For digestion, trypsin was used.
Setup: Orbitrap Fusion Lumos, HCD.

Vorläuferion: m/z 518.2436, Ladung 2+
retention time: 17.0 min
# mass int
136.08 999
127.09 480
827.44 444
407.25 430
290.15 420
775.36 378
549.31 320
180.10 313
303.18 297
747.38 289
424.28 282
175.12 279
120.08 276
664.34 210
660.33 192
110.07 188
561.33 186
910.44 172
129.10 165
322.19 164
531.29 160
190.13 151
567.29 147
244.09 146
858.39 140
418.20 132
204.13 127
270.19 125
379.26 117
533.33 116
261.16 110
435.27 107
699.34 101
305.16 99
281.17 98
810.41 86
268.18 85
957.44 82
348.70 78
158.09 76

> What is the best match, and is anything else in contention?
LM(+15.99)DELDAGR (high)

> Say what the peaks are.
y1-NH3 = 158.09 | y1 = 175.12 | y3 = 303.18 | y4 = 418.20 | y5 = 531.29 | y6 = 660.33 | y7 = 775.36 | y8-CH4SO = 858.39

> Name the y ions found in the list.
y1, y3, y4, y5, y6 and y7.

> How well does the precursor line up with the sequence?
The error is +2.3 ppm relative to the theoretical m/z of 518.2424.

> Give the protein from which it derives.
Tyrosinase copper-binding domain-containing protein (O3P69_004988, A0AAW0UDF1), residues 72 to 80 (not unique: other genes encoding it, 3).